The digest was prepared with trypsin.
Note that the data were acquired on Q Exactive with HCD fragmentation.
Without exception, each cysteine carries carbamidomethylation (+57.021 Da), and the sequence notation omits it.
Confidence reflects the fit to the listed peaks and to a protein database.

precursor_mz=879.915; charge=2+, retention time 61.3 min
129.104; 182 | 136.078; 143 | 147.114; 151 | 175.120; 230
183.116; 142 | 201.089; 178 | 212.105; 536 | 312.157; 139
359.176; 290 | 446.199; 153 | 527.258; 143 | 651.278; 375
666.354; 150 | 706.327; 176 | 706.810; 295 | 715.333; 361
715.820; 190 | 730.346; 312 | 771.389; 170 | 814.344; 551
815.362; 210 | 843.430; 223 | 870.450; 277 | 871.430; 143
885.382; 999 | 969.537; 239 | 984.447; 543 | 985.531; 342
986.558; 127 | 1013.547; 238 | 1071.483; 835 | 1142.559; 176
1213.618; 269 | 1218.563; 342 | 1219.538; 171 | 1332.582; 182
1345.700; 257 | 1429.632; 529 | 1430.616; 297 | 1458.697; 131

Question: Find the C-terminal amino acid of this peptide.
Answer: R, arginine.

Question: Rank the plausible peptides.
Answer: ISEPNFSVAYANMCR
How sure: 0.99
Alternatives: none in contention

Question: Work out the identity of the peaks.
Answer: y7 (885.38), y9 (1071.48), y6 (814.34), y8 (984.45), internal PN (212.11), y12 (1429.63), y5 (651.28), y12(2+) (715.33), y10 (1218.56), y12-NH3(2+) (706.81), internal PNF (359.18), y1 (175.12), y11 (1332.58), y12-H2O(2+) (706.33), immonium Y (136.08), b2-H2O (183.12), b3-H2O (312.16)

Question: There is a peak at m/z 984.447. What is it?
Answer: That peak, m/z 984.447, is y8: the last 8 residues (VAYANMCR), charge 1+.

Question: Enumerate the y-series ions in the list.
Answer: y1, y5, y6, y7, y8, y9, y10, y11 and y12.

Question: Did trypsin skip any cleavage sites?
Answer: Zero missed sites.

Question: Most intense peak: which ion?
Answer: m/z 885.382 is assigned as y7, that is, the last 7 residues (AYANMCR), charge 1+.